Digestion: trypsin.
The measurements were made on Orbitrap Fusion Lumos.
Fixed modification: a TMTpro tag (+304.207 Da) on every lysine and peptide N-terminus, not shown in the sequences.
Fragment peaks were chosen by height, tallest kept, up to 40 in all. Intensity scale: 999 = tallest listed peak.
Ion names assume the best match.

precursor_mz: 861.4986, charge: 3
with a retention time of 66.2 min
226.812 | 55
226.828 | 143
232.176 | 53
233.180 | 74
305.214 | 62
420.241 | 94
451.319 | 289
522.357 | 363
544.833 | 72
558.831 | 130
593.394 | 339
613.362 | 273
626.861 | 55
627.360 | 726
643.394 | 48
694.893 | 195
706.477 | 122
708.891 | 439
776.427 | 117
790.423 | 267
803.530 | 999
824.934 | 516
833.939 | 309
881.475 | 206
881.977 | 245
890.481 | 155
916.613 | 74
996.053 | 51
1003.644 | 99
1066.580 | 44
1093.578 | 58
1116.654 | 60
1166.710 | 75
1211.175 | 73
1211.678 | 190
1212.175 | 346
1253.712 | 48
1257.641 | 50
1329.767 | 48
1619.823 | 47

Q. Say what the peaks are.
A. 451.32 is y1 +K | 522.36 is y2 +A | 593.39 is y3 +A | 706.48 is y4 +L | 803.53 is y5 +P | 916.61 is y6 +L | 1003.64 is y7 +S | 1166.71 is y8 +Y | 1329.77 is y9 +Y | 420.24 is b1 +D | 1116.65 is b4 +KTY | 558.83 is b4^2 | 1253.71 is b5 +H | 627.36 is b5^2 | 708.89 is b6^2 +Y | 790.42 is b7^2 +Y | 833.94 is b8^2 +S | 890.48 is b9^2 +L | 1066.58 is b13^2 | 824.93 is b8-H2O^2 | 881.48 is b9-H2O^2 | 305.21 is intact tag | 881.98 is b9-H2O^2 M+1

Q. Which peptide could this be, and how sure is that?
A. DKTYHYYSLPLAAK
Conf.: very strong, 99%
Other contenders: -

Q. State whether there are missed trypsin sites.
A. The missed-cleavage count is 1, with no cut after K2.

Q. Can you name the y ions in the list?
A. y1, y2, y3, y4, y5, y6, y7, y8 and y9.

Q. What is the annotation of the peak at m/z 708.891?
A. The signal at m/z 708.891 is annotated b6^2: the first 6 residues (DKTYHY), charge 2+.